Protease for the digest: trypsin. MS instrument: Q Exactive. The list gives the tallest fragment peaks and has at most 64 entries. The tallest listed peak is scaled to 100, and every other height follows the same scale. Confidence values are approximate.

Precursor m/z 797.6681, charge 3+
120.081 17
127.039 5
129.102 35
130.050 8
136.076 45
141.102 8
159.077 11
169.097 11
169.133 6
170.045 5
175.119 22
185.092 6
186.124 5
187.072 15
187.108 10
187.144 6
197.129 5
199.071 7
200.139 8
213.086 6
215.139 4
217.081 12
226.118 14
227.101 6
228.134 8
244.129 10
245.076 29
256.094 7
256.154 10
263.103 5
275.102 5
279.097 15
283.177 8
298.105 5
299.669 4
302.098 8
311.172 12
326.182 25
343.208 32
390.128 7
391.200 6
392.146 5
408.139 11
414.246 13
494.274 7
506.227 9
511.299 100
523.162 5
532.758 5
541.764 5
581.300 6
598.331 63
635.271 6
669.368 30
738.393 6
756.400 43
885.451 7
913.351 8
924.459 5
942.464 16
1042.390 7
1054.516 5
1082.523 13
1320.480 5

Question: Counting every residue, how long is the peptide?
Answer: Residue count: 21.

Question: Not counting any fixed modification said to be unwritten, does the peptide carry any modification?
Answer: No reportable modification.

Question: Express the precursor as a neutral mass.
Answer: 2389.982 Da, calculated as (m/z − 1.00728) × 3.

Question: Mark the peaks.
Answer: 511.299 is y5; 598.331 is y6; 136.076 is immonium Y; 756.400 is y8; 343.208 is y3; 669.368 is y7; 245.076 is internal-DE; 326.182 is y3-NH3; 175.119 is y1; 120.081 is immonium F; 942.464 is y10; 187.072 is internal-EG; 279.097 is internal-YD; 226.118 is b2-H2O; 414.246 is y4; 217.081 is internal-ES; 159.077 is internal-SA; 169.097 is internal-PA; 408.139 is internal-DEY; 256.154 is y5++; 244.129 is b2; 506.227 is b4; 141.102 is internal-PA-CO; 913.351 is b7; 302.098 is internal-DEG; 390.128 is internal-DEY-H2O; 494.274 is y5-NH3; 885.451 is y9; 199.071 is internal-ES-H2O; 185.092 is internal-SP; 391.200 is b3; 635.271 is b5; 581.300 is y6-NH3; 738.393 is y8-H2O; 227.101 is b2-NH3; 1320.480 is b10; 924.459 is y10-H2O; 263.103 is internal-FD; 392.146 is internal-FDE; 299.669 is y6++

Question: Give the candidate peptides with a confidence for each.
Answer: DKFDEYDEYDEGESASPAPAR, near certain

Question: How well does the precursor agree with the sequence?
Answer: The calculated m/z is 797.6680, so the error is +0.1 ppm.

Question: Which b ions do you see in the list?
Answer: b2, b3, b4, b5, b7 and b10.